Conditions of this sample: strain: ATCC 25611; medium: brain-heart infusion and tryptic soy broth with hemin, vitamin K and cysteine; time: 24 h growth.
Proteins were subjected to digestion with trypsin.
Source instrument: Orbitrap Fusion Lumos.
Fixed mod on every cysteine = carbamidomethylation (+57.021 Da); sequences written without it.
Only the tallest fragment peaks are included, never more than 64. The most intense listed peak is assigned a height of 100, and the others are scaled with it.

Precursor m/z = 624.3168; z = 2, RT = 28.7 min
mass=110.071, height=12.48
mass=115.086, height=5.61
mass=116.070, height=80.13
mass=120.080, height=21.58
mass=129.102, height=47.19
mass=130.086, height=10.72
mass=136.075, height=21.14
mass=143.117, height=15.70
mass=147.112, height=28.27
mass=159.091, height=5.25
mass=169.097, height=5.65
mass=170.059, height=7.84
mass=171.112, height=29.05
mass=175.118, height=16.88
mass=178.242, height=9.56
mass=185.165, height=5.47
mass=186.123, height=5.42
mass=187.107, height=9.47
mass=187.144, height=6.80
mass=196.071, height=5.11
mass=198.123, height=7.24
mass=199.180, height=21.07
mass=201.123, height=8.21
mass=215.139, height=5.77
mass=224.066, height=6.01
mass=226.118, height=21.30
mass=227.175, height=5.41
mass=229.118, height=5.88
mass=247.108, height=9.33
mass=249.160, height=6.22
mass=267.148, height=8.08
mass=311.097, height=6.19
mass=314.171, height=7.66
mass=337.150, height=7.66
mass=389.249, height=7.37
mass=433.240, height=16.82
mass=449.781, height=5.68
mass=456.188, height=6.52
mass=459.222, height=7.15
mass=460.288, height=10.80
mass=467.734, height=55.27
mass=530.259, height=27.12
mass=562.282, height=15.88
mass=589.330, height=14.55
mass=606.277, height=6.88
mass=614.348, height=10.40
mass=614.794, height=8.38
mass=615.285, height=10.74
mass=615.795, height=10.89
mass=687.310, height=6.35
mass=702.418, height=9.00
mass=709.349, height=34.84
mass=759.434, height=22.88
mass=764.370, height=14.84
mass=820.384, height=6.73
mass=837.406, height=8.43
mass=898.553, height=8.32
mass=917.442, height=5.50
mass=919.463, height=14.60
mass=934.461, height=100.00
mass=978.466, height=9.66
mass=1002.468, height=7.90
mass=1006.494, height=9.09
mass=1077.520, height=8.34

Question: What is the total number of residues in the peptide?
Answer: 11 amino acid residues.

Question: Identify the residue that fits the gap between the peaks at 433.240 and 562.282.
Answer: A difference of 129.042 is observed; it matches glutamate (E), residue mass 129.043.

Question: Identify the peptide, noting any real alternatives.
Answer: VAE[Methyl]PQFEGQTK
Match probability: 90%
Could also be: nothing close

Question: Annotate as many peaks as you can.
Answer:
m/z 934.461: y8
m/z 467.734: y8++
m/z 129.102: y1-H2O
m/z 709.349: y6
m/z 171.112: b2
m/z 147.112: y1
m/z 530.259: y9-H2O++
m/z 120.080: Imm-F
m/z 226.118: internal PQ
m/z 433.240: y4
m/z 562.282: y5
m/z 143.117: a2
m/z 130.086: y1-NH3
m/z 837.406: y7
m/z 1077.520: y9
m/z 314.171: b3
m/z 198.123: internal PQ-CO
m/z 459.222: y8-NH3++
m/z 820.384: y7-NH3
m/z 687.310: internal PQFEGQ
m/z 917.442: y8-NH3

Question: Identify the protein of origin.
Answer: DNA gyrase subunit B (gyrB, A0A1P8JI35), residues 340 to 350.

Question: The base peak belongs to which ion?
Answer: m/z 934.461, ion y8, the last 8 residues (PQFEGQTK), charge 1+.

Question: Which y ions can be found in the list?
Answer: y1, y4, y5, y6, y7, y8 and y9.

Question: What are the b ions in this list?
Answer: b2 and b3.